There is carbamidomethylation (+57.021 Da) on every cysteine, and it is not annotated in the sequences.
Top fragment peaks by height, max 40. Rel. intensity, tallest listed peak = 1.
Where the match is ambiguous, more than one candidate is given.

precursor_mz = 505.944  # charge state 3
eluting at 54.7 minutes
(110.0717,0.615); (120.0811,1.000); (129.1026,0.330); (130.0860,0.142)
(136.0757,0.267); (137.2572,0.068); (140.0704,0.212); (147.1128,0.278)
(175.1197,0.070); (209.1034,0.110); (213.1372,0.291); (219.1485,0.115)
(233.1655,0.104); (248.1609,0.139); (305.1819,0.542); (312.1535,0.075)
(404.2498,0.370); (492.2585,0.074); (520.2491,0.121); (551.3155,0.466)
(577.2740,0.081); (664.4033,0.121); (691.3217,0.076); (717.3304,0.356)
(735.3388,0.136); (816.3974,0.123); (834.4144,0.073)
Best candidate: ETVAHGGTVLFVGTK
Estimated probability: 0.90
Other possibilities: nothing close
Elemental formula: C68H110N18O21
Monoisotopic mass: 1514.8093 Da
Matched intensity: 72%
Observed mass: 1514.810 Da
Fragment assignments: 147.1128 is y1, 248.1609 is y2, 305.1819 is y3, 404.2498 is y4, 551.3155 is y5, 664.4033 is y6, 129.1026 is y1-18, 130.0860 is y1-17, 312.1535 is b3-18, 520.2491 is b5-18, 577.2740 is b6-18, 735.3388 is b8-18, 834.4144 is b9-18, 209.1034 is int AH, 110.0717 is imm H, 120.0811 is imm F

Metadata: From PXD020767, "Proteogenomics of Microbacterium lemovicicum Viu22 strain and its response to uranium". Derived from Microbacterium sp. LEw-1055. The sample: strain: Viu22. Proteins were digested with trypsin. Instrument used: Q Exactive HF.